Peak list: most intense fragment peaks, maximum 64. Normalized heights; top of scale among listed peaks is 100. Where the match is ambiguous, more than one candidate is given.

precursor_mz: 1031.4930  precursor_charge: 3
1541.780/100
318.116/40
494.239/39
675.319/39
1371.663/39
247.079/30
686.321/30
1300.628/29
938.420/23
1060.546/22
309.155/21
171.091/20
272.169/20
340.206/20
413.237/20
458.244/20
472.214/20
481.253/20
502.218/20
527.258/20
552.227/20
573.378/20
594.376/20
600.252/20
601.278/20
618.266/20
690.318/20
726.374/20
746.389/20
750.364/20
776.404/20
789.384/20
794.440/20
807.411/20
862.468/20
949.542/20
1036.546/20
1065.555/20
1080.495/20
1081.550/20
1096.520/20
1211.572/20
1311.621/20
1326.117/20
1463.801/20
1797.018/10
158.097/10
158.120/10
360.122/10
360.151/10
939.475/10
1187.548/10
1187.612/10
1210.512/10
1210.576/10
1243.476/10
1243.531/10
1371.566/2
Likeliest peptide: DMAISTGGTVFGDEAVGLAIEDIQAHDFGR
Posterior probability: 0.90
Alternatives: none close
Elemental formula: C133H206N36O47S
Precursor mass error: +0.5 ppm
Bond coverage: 8 of 29
Observed mass: 3091.457 Da
Residues the ladder does not order: D1-M2, I4-F11, G12-V16, G17-L18, E21-H26, D27-R30
Annotated peaks: {"494.239": "y4", "1187.548": "y10", "1300.628": "y11", "1371.663": "y12", "1541.780": "y14", "247.079": "b2", "318.116": "b3", "1080.495": "b11"}

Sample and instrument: The sample was taken from Cyprinus carpio. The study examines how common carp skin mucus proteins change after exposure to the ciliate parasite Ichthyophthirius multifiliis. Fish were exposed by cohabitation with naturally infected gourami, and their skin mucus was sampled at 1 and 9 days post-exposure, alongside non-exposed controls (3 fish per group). Sample details: material: skin mucus; treatment: Ichthyophthirius multifiliis exposure by cohabitation; time: 9 days post-exposure; group: exposed 9 days. Enzymatic digestion was performed using trypsin. Instrument | TripleTOF 5600.